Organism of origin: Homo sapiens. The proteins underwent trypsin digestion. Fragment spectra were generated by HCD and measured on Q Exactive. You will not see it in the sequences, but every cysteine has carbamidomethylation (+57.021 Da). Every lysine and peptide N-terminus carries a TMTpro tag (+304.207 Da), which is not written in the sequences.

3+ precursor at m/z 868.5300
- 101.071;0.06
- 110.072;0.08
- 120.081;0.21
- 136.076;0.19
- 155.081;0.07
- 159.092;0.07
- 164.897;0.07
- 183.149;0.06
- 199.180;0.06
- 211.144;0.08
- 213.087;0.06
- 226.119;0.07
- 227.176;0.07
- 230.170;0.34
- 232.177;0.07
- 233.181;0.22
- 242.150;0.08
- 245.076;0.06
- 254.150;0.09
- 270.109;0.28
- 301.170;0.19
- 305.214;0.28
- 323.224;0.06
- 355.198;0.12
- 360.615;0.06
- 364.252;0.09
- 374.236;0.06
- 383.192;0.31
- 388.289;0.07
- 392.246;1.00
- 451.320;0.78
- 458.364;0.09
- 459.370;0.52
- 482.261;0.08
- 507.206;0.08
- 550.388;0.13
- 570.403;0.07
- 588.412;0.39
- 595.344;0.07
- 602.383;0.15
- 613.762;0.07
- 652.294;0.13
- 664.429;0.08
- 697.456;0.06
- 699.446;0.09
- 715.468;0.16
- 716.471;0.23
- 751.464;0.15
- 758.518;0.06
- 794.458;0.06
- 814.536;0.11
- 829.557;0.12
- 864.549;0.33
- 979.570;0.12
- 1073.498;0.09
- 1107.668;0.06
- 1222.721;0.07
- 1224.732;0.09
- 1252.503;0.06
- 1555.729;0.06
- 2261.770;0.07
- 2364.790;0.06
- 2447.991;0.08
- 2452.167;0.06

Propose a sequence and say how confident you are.
- SPILVATAVAARGLDISNVK, probability 0.99

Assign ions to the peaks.
392.246 b1, 451.320 y1, 864.549 y5, 305.214 cleaved tag, 715.468 b4, 751.464 y4, 602.383 b3, 550.388 y2, 979.570 y6, 814.536 b5, 364.252 a1, 242.150 internal-AVA, 664.429 y3, 697.456 b4-H2O

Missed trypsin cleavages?
n = 1; after R12.

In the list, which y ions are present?
y1, y2, y3, y4, y5 and y6.

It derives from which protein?
ATP-dependent RNA helicase DDX3X (DDX3X, O00571), residues 492 to 511.

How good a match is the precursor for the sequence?
The computed m/z is 868.5295; the error is therefore +0.6 ppm.